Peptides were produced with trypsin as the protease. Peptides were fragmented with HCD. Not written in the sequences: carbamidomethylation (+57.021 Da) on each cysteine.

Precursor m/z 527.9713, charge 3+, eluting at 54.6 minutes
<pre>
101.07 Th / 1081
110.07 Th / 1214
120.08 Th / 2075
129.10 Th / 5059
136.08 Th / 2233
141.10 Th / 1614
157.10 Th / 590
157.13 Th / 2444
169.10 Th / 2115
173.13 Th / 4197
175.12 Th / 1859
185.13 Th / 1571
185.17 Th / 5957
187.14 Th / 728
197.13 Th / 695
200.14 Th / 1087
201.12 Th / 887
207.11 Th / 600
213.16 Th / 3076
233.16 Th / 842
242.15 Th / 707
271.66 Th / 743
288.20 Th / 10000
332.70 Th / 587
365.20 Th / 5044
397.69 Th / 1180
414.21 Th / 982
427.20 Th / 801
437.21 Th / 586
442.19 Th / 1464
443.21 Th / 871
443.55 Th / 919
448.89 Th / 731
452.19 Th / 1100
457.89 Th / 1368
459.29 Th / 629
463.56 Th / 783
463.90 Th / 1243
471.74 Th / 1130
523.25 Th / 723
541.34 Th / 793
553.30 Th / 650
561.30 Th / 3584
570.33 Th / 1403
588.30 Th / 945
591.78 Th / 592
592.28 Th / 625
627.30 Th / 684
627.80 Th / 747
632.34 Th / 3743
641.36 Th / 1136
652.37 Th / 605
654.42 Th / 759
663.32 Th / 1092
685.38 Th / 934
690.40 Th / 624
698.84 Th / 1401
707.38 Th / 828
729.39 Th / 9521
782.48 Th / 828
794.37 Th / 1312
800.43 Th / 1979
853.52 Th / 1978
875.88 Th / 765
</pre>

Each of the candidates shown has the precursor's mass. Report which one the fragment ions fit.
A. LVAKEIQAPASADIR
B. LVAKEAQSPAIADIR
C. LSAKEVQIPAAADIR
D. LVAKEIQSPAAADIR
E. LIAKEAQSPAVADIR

Option A. For the b and y ions, the match counts are 13 for A, 5 for B, 3 for C, 8 for D and 2 for E.

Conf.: 99%
Fragment annotation:
* 288.20 = y2
* 729.39 = y7
* 185.17 = a2
* 365.20 = y7++
* 632.34 = y6
* 561.30 = y5
* 213.16 = b2
* 169.10 = internal AP
* 800.43 = y8
* 853.52 = b8
* 175.12 = y1
* 141.10 = internal AP-CO
* 442.19 = internal PASAD
* 200.14 = internal AK
* 101.07 = Imm-Q
* 685.38 = y13++
* 782.48 = b7
* 541.34 = b5
* 654.42 = b6
* 242.15 = internal IQ